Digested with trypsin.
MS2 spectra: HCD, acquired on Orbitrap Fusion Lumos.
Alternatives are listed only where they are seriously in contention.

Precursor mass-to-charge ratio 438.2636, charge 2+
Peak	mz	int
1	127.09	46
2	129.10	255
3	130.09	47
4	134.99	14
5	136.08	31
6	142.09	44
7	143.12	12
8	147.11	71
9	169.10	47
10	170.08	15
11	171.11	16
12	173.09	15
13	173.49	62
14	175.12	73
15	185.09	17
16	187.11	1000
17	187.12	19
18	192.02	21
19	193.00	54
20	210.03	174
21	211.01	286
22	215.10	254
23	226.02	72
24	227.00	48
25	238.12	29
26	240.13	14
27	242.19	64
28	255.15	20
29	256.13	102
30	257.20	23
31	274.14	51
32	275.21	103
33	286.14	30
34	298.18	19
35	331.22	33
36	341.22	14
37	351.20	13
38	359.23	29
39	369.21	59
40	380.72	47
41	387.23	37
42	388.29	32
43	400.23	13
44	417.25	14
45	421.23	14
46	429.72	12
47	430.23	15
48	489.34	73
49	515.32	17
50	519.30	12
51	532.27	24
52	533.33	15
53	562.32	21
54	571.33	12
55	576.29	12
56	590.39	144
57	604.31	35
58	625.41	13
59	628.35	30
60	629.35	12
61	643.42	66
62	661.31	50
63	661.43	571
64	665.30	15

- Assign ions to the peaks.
  187.11 = a2; 661.43 = y6; 129.10 = y1-H2O; 215.10 = b2; 590.39 = y5; 275.21 = y2; 256.13 = internal ATT-H2O; 489.34 = y4; 147.11 = y1; 643.42 = y6-H2O; 242.19 = internal LK; 274.14 = internal ATT; 130.09 = y1-NH3; 387.23 = internal ATTL; 331.22 = y6++; 388.29 = y3; 286.14 = b3; 257.20 = y2-H2O; 171.11 = internal VA; 173.09 = internal AT; 143.12 = internal VA-CO

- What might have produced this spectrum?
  {"DVATTLKK": "99%"}

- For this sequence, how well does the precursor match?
  Error +0.3 ppm vs. calculated m/z 438.2635.

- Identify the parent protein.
  Nitric oxide synthase, inducible (Nos2, P29477), residues 1084 to 1091.

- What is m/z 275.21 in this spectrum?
  That peak, m/z 275.21, is y2: the last 2 residues (KK), charge 1+.

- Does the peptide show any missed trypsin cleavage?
  1 missed, following K7.